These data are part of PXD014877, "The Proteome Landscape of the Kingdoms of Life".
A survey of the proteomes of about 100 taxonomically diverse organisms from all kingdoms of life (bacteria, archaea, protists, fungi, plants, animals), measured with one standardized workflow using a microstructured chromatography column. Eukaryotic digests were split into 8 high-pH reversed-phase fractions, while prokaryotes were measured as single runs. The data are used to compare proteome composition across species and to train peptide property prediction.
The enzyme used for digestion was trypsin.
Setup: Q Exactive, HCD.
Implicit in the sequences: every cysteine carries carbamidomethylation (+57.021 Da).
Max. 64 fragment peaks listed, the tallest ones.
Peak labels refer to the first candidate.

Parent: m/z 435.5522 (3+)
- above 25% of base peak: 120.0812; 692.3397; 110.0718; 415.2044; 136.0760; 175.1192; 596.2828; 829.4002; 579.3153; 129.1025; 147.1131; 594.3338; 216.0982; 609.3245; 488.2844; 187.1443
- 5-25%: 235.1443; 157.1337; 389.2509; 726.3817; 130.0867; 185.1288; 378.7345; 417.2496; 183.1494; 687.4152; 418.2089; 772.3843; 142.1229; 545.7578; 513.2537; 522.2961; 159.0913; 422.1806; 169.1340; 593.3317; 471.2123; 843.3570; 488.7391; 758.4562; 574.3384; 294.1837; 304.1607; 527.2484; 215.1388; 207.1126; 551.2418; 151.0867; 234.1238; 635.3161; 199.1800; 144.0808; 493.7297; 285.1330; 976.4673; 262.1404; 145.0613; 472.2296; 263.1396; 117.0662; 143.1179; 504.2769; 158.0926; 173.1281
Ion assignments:
mz,ion
120.0812,imm F
692.3397,y6
110.0718,imm H
415.2044,y7(2+)
175.1192,y1
596.2828,y10(2+)
829.4002,y7
216.0982,internal-TN
187.1443,a2
389.2509,y3
545.7578,y9(2+)
488.7391,y8(2+)
215.1388,b2
635.3161,y5
285.1330,internal-FH
976.4673,y8
504.2769,y4
158.0926,y1-NH3
Best match: LTNFHGMDLTR (prob. 99%)
Mods: none
Formula: C56H89N17O17S
Error: +0.4 ppm
Explained intensity: 44%
Cleavages seen: 9 of 10
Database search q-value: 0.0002
Measured neutral mass: 1303.635 Da
Residues whose order the peaks leave open: L9-T10